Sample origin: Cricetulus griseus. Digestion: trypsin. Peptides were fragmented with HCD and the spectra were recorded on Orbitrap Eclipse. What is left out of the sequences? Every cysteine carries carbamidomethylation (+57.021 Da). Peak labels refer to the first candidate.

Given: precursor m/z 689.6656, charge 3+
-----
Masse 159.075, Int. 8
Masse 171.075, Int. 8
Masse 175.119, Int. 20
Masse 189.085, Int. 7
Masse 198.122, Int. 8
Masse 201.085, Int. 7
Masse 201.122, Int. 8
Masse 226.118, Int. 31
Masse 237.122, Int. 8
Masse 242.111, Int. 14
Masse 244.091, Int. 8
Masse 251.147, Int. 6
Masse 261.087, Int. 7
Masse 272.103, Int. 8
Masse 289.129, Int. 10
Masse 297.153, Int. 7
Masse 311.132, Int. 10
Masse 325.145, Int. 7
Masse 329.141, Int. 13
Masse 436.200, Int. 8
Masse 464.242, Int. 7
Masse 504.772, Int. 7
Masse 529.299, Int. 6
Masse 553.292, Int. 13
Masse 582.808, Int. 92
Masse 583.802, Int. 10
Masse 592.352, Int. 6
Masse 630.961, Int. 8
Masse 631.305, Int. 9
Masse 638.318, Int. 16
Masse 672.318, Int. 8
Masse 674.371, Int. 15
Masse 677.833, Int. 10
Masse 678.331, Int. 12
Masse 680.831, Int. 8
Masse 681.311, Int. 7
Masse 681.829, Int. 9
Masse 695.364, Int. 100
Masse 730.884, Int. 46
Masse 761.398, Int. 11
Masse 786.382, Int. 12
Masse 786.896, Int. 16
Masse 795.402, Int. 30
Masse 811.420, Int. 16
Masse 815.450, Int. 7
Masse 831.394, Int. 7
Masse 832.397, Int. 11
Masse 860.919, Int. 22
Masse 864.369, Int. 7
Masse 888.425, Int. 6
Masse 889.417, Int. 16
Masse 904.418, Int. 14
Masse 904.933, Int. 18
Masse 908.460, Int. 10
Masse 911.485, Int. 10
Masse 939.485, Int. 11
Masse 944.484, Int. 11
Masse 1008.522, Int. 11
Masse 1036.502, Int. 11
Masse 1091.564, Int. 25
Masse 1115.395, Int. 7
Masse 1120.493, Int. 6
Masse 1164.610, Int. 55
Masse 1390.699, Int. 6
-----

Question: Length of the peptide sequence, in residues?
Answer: Residue count: 19.

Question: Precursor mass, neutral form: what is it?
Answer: That works out to 2065.975 Da: (m/z − 1.00728) × 3.

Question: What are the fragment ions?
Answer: [(695.364, "y12^2"), (582.808, "y10^2"), (1164.610, "y10"), (730.884, "y13^2"), (226.118, "PQ internal"), (795.402, "y14^2"), (860.919, "y15^2"), (175.119, "y1"), (786.896, "y14-NH3^2"), (638.318, "y11-NH3^2"), (674.371, "y6"), (242.111, "b3-H2O"), (329.141, "b4-H2O"), (939.485, "y8"), (159.075, "b2"), (201.122, "IS internal"), (171.075, "ST-H2O internal"), (198.122, "PQ-CO internal"), (297.153, "APQ internal"), (201.085, "EA internal"), (261.087, "ME internal"), (189.085, "ST internal")]

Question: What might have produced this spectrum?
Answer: ASTSMEAPQPQQHGLEISR
Confidence in the match: 99%

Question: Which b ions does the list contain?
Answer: b2.

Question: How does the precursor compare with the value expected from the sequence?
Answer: Taking 689.6690 as the calculated m/z, the error equals -4.9 ppm.